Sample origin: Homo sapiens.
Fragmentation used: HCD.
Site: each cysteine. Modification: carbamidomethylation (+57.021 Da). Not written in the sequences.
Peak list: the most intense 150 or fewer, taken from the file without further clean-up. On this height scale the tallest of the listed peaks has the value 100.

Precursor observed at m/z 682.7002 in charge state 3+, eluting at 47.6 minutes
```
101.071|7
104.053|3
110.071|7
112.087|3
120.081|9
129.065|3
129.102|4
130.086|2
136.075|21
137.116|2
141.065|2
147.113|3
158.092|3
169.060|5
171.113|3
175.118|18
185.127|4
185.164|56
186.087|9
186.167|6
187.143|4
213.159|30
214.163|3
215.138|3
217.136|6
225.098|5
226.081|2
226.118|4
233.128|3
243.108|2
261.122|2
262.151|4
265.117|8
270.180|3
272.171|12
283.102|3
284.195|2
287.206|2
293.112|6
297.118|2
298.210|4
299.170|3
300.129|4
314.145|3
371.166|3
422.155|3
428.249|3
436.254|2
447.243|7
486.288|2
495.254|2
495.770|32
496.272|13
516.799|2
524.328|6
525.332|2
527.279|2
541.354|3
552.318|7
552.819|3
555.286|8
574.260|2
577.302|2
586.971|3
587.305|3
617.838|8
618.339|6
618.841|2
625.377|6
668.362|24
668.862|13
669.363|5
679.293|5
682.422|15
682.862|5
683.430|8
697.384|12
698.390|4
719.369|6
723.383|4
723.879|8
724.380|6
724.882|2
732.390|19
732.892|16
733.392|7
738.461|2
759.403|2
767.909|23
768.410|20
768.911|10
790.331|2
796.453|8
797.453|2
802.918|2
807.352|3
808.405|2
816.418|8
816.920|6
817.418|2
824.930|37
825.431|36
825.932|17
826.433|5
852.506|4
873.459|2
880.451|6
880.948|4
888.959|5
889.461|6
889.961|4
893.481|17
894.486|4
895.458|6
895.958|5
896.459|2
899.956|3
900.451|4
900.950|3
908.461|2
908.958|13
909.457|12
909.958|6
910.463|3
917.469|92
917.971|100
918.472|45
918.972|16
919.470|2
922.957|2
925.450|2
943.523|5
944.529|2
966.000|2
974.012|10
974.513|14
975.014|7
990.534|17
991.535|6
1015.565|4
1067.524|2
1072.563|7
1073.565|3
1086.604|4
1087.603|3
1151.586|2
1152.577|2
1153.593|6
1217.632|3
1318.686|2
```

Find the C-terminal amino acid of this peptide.
Arginine (R).

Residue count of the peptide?
A total of 18 residues.

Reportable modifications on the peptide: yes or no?
No, none to report.

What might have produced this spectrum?
VLGQNAQTMAYNITPLRR
Match confidence: 0.99

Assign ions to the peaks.
  101.071 imm. Q
  104.053 imm. M
  112.087 imm. R-NH3
  136.075 imm. Y
  158.092 y1-NH3
  171.113 int LG
  175.118 y1
  185.164 a2
  186.087 int GQ
  186.167 a2 13C
  187.143 int IT-CO
  213.159 b2
  214.163 b2 13C
  215.138 int IT
  243.108 int QN
  270.180 b3
  299.170 int LGQ
  300.129 int GQN
  314.145 int QNA
  371.166 int GQNA
  495.254 b5-NH3
  516.799 y8²⁺
  524.328 y4-NH3
  525.332 y4-NH3 13C
  541.354 y4
  552.318 y9²⁺
  552.819 y9²⁺ 13C
  617.838 y10²⁺
  618.339 y10²⁺ 13C
  618.841 y10²⁺ 13C2
  625.377 y5-NH3
  668.362 y11²⁺
  668.862 y11²⁺ 13C
  669.363 y11²⁺ 13C2
  723.383 y12-H2O²⁺
  723.879 y12-NH3²⁺
  724.380 y12-NH3²⁺ 13C
  724.882 y12-NH3²⁺ 13C2
  732.390 y12²⁺
  732.892 y12²⁺ 13C
  733.392 y12²⁺ 13C2
  738.461 y6-NH3
  759.403 y13-NH3²⁺
  767.909 y13²⁺
  768.410 y13²⁺ 13C
  768.911 y13²⁺ 13C2
  816.418 y14-NH3²⁺
  816.920 y14-NH3²⁺ 13C
  817.418 y14-NH3²⁺ 13C2
  824.930 y14²⁺
  825.431 y14²⁺ 13C
  825.932 y14²⁺ 13C2
  826.433 y14²⁺ 13C3
  852.506 y7-NH3
  880.451 y15-NH3²⁺
  880.948 y15-NH3²⁺ 13C
  888.959 y15²⁺
  889.461 y15²⁺ 13C
  889.961 y15²⁺ 13C2
  908.461 y16-H2O²⁺
  908.958 y16-NH3²⁺
  909.457 y16-NH3²⁺ 13C
  909.958 y16-NH3²⁺ 13C2
  910.463 y16-NH3²⁺ 13C3
  917.469 y16²⁺
  917.971 y16²⁺ 13C
  918.472 y16²⁺ 13C2
  918.972 y16²⁺ 13C3
  925.450 b9-H2O
  974.012 y17²⁺
  974.513 y17²⁺ 13C
  975.014 y17²⁺ 13C2
  1015.565 y8-NH3
  1086.604 y9-NH3
  1087.603 y9-NH3 13C
  1217.632 y10-NH3
  1318.686 y11-NH3
Probable co-eluting peptide: IVYPPQLPGEPR [z=2] - y2 272.171, y5 555.286, b6 698.390, y8 893.481, y9 990.534, y10 1153.593